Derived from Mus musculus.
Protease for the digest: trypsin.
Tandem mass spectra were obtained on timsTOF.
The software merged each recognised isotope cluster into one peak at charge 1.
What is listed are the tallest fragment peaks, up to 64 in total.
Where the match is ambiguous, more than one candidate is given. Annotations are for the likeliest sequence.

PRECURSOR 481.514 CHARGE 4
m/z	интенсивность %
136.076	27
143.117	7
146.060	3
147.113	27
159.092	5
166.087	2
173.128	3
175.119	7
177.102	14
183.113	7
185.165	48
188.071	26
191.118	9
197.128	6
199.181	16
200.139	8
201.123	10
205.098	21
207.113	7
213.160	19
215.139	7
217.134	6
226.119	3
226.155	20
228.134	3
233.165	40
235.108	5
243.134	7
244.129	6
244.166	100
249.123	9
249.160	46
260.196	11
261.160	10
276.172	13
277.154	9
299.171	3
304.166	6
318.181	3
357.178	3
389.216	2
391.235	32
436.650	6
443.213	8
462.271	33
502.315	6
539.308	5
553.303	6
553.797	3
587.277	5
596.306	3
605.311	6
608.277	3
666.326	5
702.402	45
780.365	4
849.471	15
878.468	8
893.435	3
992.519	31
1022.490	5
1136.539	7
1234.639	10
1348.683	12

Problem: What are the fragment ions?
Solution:
  147.113 y1+ +K
  244.166 y2+ +P
  391.235 y3+ +F
  462.271 y4+ +A
  213.160 b2+ +VI
  878.468 b8+
  992.519 b9+ +N
  553.303 b10++ +L
  1234.639 b11+ +E
  1348.683 b12+ +N
  226.155 y2-H2O+
  277.154 b5-H2O++
  185.165 a2+
  200.139 internal NL-CO
  215.139 internal LE-CO
  228.134 internal NL
  243.134 internal LE
  244.129 internal DK
  299.171 internal NIA
  357.178 internal NLE

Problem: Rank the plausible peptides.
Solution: VIDKDGIHNLENIAFPK, high

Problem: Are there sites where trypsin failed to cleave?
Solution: 1; cleavage was missed after K4.

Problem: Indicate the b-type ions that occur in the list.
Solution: b2, b8, b9, b10, b11 and b12.

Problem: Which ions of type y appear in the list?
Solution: y1, y2, y3 and y4.